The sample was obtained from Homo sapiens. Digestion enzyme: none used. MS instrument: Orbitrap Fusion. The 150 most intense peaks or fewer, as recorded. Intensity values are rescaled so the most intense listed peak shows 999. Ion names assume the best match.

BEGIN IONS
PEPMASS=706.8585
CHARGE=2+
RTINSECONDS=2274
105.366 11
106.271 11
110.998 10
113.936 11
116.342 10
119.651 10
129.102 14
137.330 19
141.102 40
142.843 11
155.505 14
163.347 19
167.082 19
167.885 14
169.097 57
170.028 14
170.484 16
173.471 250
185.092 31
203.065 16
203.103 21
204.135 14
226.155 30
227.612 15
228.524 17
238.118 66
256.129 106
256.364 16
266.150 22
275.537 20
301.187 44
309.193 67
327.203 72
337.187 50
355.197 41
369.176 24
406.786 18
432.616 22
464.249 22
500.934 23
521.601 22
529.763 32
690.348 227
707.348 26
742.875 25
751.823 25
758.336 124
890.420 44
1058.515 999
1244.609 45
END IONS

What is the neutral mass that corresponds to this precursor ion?
1411.702 Da, calculated as (m/z − 1.00728) × 2.

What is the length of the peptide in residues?
Residue count: 14.

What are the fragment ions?
204.135 y2 | 301.187 y3 | 464.249 y4 | 690.348 y6 | 890.420 y8 | 1058.515 y10 | 529.763 y10++ | 1244.609 y12 | 169.097 b2 | 256.129 b3 | 355.197 b4 | 238.118 b3-H2O | 337.187 b4-H2O | 141.102 a2 | 327.203 a4 | 167.082 internal-PS-H2O | 185.092 internal-PS | 226.155 internal-PK | 369.176 internal-PAAE

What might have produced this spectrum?
APSVPAAEPEYPKG (confidence 99%)

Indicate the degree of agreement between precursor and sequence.
+2.9 ppm, based on a calculated m/z of 706.8564.